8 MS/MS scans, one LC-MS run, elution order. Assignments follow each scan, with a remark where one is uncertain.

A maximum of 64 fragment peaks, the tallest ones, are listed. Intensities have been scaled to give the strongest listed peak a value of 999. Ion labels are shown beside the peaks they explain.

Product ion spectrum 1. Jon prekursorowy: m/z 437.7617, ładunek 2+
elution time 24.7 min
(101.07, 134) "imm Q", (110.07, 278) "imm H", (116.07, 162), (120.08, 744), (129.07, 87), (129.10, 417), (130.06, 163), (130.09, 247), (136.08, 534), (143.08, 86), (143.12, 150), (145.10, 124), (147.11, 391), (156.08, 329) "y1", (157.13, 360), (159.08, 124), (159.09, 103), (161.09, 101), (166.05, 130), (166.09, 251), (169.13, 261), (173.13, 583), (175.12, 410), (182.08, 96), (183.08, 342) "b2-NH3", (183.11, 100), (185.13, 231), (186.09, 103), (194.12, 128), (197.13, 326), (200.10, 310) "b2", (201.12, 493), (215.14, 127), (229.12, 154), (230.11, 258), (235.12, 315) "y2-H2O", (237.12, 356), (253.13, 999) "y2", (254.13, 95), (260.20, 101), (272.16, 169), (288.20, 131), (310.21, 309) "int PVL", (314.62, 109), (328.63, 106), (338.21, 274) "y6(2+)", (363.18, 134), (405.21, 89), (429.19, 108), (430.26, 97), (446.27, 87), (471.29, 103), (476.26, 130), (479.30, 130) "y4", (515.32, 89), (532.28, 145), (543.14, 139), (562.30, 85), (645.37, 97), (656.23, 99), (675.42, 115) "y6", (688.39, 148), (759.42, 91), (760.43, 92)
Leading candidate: AQPVLLPH
Reliability: 0.95
Next best: none

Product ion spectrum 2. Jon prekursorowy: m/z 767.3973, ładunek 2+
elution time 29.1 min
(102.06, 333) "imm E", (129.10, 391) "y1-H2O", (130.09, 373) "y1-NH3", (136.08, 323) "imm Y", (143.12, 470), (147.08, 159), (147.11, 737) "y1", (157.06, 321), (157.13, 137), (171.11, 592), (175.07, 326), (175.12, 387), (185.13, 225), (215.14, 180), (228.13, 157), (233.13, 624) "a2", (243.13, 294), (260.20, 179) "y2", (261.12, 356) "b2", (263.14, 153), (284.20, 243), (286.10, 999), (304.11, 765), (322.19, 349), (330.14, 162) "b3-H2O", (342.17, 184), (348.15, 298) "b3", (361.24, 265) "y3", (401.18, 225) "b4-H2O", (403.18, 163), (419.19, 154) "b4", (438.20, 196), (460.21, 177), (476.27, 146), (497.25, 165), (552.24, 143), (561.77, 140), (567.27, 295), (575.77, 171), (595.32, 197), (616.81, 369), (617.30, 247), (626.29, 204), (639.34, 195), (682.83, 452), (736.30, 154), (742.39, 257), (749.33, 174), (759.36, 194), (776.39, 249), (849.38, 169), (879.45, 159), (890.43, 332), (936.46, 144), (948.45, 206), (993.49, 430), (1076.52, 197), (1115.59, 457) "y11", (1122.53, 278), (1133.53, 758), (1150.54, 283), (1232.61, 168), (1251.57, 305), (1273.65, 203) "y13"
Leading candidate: PYSAPAEEGAISTLK
Reliability: 0.85
Next best: another sequence or form - 0.15

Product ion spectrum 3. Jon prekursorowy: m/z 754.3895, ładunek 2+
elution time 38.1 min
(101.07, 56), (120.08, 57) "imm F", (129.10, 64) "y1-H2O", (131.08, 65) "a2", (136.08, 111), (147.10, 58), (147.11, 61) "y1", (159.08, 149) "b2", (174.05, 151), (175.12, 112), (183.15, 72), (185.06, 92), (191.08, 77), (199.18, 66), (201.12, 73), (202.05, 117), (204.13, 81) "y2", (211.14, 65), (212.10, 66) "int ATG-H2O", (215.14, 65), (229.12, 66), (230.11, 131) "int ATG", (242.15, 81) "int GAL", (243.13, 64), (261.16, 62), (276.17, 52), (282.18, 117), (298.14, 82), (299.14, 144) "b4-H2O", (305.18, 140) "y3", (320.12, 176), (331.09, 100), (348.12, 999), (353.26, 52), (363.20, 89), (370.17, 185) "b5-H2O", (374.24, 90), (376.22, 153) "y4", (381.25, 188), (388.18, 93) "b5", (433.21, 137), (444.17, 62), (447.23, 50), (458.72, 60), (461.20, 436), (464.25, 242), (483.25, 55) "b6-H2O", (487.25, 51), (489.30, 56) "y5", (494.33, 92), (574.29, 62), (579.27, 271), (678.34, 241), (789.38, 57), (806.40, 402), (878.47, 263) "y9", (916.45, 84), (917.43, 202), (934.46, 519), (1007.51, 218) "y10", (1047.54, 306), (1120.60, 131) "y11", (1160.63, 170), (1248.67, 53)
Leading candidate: SATGALEGANFLATGK
Reliability: 0.99
Next best: none

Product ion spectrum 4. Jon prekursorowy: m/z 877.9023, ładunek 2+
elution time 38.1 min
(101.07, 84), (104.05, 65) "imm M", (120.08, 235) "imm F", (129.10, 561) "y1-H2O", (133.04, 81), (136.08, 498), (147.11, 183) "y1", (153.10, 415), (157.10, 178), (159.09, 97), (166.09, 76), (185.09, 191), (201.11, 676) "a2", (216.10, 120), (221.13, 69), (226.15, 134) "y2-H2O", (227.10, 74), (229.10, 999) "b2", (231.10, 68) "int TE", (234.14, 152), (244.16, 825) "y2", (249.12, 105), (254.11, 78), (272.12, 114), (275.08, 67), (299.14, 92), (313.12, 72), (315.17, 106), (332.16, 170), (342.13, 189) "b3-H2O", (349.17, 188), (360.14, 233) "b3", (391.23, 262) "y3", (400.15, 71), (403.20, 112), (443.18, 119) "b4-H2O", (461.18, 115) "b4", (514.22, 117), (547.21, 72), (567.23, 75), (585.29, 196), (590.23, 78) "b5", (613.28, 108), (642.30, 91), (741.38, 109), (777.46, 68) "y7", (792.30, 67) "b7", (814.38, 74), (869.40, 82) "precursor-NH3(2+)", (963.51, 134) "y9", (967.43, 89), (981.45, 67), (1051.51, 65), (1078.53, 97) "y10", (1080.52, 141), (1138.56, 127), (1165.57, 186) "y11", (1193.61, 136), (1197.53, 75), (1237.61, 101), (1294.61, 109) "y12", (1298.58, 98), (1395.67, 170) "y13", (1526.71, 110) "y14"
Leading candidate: PMMTESDGETATLFPK
Reliability: 0.99
Next best: none

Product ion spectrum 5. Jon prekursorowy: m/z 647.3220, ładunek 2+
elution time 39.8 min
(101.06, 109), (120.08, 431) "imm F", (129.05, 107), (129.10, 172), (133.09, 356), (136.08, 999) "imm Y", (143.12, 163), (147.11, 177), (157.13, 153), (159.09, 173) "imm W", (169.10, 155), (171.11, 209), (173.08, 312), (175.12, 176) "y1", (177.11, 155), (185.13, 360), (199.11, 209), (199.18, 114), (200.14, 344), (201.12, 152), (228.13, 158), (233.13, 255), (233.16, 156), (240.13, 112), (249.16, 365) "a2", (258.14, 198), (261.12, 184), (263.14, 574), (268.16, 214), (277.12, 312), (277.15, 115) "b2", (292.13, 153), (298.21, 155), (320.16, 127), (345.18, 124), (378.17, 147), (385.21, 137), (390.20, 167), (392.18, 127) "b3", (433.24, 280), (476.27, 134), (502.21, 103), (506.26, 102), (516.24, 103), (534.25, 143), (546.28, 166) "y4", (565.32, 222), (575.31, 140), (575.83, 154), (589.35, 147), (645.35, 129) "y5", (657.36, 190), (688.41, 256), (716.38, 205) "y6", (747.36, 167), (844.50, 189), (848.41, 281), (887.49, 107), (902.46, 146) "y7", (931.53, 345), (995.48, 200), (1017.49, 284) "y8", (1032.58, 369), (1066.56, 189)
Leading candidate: YLDWAVHSFR
Reliability: 0.90
Next best: none

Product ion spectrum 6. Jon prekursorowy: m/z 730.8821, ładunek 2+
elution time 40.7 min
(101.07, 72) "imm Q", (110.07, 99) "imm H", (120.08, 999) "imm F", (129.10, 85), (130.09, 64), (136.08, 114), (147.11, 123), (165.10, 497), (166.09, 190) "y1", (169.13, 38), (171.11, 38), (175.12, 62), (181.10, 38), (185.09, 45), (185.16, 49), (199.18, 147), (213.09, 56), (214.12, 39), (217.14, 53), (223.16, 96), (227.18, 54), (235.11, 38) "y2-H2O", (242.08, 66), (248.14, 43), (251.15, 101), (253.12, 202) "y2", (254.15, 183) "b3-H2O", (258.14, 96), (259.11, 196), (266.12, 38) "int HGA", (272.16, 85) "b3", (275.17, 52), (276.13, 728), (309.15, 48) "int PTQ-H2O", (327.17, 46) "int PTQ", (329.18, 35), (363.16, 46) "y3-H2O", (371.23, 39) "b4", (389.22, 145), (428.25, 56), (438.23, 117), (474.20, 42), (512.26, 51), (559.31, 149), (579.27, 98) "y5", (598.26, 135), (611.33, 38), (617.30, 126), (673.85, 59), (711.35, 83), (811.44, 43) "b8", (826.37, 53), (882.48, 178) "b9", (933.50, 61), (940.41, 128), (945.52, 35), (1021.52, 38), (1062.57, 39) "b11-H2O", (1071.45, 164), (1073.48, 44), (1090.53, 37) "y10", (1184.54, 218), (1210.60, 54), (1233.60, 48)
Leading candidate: GTIVFVHGAPTQSF
Reliability: 0.85
Next best: another sequence or form - 0.15

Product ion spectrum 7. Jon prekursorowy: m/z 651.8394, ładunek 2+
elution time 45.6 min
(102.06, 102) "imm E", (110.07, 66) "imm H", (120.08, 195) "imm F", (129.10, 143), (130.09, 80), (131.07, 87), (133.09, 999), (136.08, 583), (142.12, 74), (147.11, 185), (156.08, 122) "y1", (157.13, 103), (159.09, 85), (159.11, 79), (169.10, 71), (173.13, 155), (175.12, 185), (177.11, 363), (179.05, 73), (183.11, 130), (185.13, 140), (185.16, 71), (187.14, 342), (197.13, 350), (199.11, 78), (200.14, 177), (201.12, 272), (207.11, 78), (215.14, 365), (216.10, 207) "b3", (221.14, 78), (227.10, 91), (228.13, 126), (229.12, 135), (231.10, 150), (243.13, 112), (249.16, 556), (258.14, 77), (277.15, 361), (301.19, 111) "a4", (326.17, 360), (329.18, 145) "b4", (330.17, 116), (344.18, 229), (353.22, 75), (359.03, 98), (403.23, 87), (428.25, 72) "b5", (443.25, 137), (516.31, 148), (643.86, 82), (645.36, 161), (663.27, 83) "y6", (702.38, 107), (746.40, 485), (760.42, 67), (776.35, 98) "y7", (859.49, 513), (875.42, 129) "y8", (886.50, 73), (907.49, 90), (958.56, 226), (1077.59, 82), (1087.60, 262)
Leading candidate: TGGLVVLSESFGH
Reliability: 0.80
Next best: another sequence or form - 0.20

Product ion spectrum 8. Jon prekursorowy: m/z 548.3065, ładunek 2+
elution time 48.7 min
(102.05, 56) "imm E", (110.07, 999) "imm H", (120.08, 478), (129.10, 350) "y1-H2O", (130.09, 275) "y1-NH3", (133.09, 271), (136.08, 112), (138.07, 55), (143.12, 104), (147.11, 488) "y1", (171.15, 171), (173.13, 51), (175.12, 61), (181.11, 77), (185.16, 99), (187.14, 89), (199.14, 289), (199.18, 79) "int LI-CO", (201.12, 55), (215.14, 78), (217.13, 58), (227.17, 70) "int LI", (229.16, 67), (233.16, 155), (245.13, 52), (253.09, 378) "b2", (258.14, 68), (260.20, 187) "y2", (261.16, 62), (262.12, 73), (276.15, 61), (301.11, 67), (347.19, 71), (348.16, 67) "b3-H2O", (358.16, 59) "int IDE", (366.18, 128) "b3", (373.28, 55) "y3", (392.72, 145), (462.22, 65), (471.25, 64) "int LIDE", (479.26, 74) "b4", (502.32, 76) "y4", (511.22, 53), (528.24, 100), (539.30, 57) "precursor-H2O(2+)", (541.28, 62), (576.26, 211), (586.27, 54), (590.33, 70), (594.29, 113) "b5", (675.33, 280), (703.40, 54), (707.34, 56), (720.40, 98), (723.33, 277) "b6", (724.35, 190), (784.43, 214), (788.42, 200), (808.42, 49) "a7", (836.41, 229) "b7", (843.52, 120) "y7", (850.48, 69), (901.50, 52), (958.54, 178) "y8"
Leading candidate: HDLIDELLK
Reliability: 0.90
Next best: HDLIDELIK - 0.10
Leucine and isoleucine cannot be told apart here.

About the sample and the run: The sample was obtained from Arabidopsis thaliana. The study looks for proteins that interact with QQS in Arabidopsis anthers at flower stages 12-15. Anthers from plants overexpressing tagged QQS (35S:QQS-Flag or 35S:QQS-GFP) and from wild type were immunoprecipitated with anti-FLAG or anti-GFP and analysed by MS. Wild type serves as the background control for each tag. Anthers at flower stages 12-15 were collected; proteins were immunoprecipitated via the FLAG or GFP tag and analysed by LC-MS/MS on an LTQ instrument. Proteins were subjected to digestion with trypsin. Fragmentation was carried out by HCD, with LTQ as the instrument.